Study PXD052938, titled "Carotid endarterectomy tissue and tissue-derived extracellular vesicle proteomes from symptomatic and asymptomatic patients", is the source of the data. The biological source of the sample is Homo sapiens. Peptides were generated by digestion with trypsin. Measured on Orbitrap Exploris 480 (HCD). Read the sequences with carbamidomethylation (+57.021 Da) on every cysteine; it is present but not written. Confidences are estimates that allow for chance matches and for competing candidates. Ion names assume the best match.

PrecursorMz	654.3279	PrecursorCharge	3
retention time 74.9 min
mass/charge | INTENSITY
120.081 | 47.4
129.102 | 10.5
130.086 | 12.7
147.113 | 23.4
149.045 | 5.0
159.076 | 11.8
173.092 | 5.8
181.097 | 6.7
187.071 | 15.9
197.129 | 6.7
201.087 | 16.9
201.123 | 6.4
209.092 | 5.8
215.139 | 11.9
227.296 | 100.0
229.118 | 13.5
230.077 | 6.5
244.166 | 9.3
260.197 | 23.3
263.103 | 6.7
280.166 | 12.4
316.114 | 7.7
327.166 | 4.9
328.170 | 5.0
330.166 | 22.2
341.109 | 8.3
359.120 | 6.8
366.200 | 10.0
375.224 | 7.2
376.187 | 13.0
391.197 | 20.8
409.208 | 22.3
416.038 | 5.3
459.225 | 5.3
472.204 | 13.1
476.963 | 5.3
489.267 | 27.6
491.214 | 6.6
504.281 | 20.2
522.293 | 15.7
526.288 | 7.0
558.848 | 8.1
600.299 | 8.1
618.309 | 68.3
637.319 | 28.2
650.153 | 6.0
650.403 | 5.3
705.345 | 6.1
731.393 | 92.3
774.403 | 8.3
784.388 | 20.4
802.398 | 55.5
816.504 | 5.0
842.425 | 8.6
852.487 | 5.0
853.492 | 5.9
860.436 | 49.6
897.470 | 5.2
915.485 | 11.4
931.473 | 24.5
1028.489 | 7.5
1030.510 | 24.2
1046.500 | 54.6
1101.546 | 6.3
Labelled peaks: 120.081 -> Imm-F, 129.102 -> y1-H2O, 130.086 -> y1-NH3, 147.113 -> y1, 159.076 -> internal DA-CO, 173.092 -> internal AE-CO, 187.071 -> internal DA, 197.129 -> internal PV, 201.087 -> internal AE, 201.123 -> internal VT, 209.092 -> b2-H2O, 215.139 -> internal TL, 229.118 -> internal LD, 230.077 -> internal ND, 260.197 -> y2, 263.103 -> internal DF, 316.114 -> internal DAE, 330.166 -> internal TLD, 341.109 -> internal END-H2O, 359.120 -> internal END, 366.200 -> y6²⁺, 375.224 -> y3, 376.187 -> internal LDF, 409.208 -> b4-H2O, 472.204 -> internal LEND, 489.267 -> y4, 491.214 -> internal DFLD, 522.293 -> b5-H2O, 526.288 -> internal PVTLD, 600.299 -> y5-H2O, 618.309 -> y5, 637.319 -> b6-H2O, 731.393 -> y6, 774.403 -> a7, 784.388 -> b7-H2O, 802.398 -> b7, 842.425 -> y7-H2O, 860.436 -> y7, 897.470 -> b8-H2O, 915.485 -> b8, 931.473 -> y8, 1028.489 -> y9-H2O, 1030.510 -> b9, 1046.500 -> y9, 1101.546 -> b10
Peptide matches:
* EPVTLDFLDAELENDIK [0.99]
Mods: none; Formula: C87H137N19O32; Precursor mass error: -3.0 ppm; Cleavages seen: 10 of 16; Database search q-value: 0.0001; Protein match: Voltage-dependent calcium channel subunit alpha-2/delta-1 (CACNA2D1, P54289); Position in protein: 555-571